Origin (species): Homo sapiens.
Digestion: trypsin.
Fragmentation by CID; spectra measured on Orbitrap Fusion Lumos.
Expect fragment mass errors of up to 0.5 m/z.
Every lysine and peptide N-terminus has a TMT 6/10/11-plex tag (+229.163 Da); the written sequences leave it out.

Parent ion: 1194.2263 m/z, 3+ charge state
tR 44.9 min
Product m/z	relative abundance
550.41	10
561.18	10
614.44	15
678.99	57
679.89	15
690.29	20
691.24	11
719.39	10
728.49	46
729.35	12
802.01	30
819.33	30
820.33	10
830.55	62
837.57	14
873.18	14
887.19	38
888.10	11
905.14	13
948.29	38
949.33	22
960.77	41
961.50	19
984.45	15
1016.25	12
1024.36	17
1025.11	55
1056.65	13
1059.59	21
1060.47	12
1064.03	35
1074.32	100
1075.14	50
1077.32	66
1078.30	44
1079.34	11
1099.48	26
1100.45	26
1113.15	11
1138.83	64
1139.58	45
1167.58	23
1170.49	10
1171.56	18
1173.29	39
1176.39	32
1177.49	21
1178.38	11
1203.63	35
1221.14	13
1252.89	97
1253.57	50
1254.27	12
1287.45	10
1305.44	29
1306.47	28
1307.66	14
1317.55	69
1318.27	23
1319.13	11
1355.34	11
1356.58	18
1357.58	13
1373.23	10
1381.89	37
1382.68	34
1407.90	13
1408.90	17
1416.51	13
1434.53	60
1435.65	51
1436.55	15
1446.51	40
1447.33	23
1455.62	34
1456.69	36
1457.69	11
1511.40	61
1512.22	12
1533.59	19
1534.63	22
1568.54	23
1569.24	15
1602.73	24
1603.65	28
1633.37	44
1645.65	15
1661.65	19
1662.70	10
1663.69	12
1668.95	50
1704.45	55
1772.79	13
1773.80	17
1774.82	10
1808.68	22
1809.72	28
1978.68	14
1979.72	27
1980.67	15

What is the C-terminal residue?
Arginine [R].

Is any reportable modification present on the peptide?
Yes, specifically oxidation on M15.

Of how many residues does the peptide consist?
It contains 29 residues.

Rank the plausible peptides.
1. LEHEVFDAGEVFGIM[+15.9949]QVEEVEEEEDEAAR	0.99

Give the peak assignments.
[(1074.32, "b17²⁺"), (1252.89, "b20²⁺"), (1317.55, "b21²⁺"), (1077.32, "y9"), (1138.83, "b18²⁺"), (830.55, "b13²⁺"), (1434.53, "y12"), (678.99, "b10²⁺"), (1435.65, "y12 isotope"), (728.49, "b11²⁺"), (1078.30, "y9 isotope"), (960.77, "b15²⁺"), (1446.51, "b23²⁺"), (948.29, "y8"), (887.19, "b14²⁺"), (1381.89, "b22²⁺"), (1456.69, "b11 isotope"), (1455.62, "b11"), (1176.39, "y10"), (819.33, "y7"), (802.01, "b12²⁺"), (1305.44, "y11"), (1603.65, "b12 isotope"), (1809.72, "y15 isotope"), (1306.47, "y11 isotope"), (1099.48, "b7"), (1602.73, "b12"), (1568.54, "b25²⁺"), (1534.63, "y13 isotope"), (1808.68, "y15"), (949.33, "y8 isotope"), (690.29, "y6"), (961.50, "y16²⁺"), (1661.65, "y14"), (1533.59, "y13"), (1356.58, "b10"), (1773.80, "b14 isotope"), (1024.36, "b16²⁺"), (614.44, "b9²⁺"), (984.45, "b6"), (837.57, "b5"), (1978.68, "y17"), (1772.79, "b14"), (1416.51, "y12-H2O"), (1357.58, "b10 isotope"), (905.14, "y15²⁺"), (1113.15, "y19²⁺"), (691.24, "y6 isotope"), (1287.45, "y11-H2O"), (820.33, "y7 isotope"), (1170.49, "b8"), (561.18, "y5"), (1662.70, "y14 isotope"), (550.41, "b7²⁺")]

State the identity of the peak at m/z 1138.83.
The peak at m/z 1138.83 is b18²⁺: the first 18 residues (LEHEVFDAGEVFGIMQVE), charge 2+.

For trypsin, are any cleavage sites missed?
None present.

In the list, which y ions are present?
y5, y6, y7, y8, y9, y10, y11, y12, y13, y14, y15, y16, y17 and y19.